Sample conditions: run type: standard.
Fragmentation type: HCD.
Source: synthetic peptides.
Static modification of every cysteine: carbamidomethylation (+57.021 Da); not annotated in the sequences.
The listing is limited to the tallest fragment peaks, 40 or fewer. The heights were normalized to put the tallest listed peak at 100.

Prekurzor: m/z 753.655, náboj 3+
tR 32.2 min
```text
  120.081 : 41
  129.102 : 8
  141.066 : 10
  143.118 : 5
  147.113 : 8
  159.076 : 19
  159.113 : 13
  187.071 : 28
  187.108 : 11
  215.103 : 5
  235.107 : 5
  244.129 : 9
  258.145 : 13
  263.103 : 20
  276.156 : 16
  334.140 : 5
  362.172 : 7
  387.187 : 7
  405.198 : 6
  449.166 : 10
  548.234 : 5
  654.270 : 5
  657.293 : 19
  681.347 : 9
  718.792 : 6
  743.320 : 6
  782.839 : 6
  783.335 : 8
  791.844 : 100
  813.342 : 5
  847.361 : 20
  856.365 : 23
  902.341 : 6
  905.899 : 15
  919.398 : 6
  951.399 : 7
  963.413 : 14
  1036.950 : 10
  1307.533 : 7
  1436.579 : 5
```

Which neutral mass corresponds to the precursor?
It comes to 2257.943 Da, via (m/z − 1.00728) × 3.

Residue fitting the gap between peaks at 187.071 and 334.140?
The gap is 147.069, which matches phenylalanine (F), residue mass 147.068.

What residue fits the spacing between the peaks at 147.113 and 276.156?
With a residue mass of 129.043, glutamate (E) matches the gap of 129.043.

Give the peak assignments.
147.11: y1 +K | 276.16: y2 +E | 405.20: y3 +E | 681.35: y5 +YL | 657.29: y11++ | 743.32: y13++ +GD | 791.84: y14++ +P | 856.37: y15++ +E | 905.90: y16++ +V | 963.41: y17++ +D | 1036.95: y18++ +F | 187.07: b2 +GE | 334.14: b3 +F | 449.17: b4 +D | 548.23: b5 +V | 129.10: y1-H2O | 258.15: y2-H2O | 387.19: y3-H2O | 782.84: y14-H2O++ | 783.34: y14-NH3++ | 847.36: y15-H2O++ | 813.34: b8-H2O | 159.08: a2 | 187.11: internal DV-CO | 215.10: internal DV | 235.11: internal FD-CO | 263.10: internal FD | 362.17: internal FDV | 120.08: imm(F)

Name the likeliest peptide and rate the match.
GEFDVEPGDGGSRCDYLEEK
Probability correct: 0.99

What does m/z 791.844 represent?
m/z 791.844 represents y14++, namely the last 14 residues (PGDGGSRCDYLEEK), charge 2+.

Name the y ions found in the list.
y1, y2, y3, y5, y11, y13, y14, y15, y16, y17 and y18.

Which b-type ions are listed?
b2, b3, b4 and b5.

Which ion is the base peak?
For m/z 791.844, the assignment is y14++: the last 14 residues (PGDGGSRCDYLEEK), charge 2+.